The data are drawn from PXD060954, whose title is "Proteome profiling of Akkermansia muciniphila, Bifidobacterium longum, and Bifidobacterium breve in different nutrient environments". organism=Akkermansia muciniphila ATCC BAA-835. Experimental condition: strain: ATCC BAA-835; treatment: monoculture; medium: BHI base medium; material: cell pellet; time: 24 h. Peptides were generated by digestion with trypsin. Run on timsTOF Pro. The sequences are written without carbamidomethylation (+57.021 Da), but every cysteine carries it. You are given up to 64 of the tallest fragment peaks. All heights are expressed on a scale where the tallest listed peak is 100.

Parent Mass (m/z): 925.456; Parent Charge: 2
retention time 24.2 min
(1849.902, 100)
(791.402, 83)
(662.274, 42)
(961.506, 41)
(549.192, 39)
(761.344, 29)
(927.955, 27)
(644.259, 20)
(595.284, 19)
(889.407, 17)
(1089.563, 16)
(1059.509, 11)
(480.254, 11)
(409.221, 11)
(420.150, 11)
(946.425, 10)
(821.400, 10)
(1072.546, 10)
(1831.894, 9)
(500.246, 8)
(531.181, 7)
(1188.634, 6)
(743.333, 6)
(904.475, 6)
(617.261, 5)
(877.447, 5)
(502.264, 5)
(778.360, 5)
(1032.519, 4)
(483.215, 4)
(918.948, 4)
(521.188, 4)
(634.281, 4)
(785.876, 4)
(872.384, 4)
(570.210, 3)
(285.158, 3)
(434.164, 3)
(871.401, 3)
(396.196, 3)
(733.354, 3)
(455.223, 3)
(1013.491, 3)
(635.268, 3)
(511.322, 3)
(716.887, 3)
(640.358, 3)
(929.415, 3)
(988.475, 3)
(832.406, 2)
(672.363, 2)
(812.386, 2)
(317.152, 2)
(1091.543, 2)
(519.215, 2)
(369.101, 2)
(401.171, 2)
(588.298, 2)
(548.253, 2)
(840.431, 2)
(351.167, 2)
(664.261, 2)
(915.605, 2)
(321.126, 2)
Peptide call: DGGW[+3.9949]EIVQGLPVDAFSR
Est. probability: 85%
Modifications: oxidation to kynurenine on W4
Molecular formula: C82H124N22O27
Calculated monoisotopic mass: 1848.9006 Da
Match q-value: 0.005
Protein: Malate dehydrogenase (mdh, B2UKY5)
Taxon: Akkermansia muciniphila
Precursor neutral mass: 1848.897 Da
Ion assignments: 409.221 (y3), 420.150 (b4), 434.164 (int. GGW[+3.9949]E), 480.254 (y4), 531.181 (b5-H2O), 549.192 (b5), 595.284 (y5), 634.281 (a6), 644.259 (b6-H2O), 662.274 (b6), 733.354 (a7), 743.333 (b7-H2O), 761.344 (b7), 791.402 (y7), 871.401 (b8-H2O), 872.384 (b8-NH3), 889.407 (b8), 946.425 (b9), 961.506 (y9), 1059.509 (b10), 1072.546 (y10-NH3), 1089.563 (y10), 1188.634 (y11), 1849.902 (prec)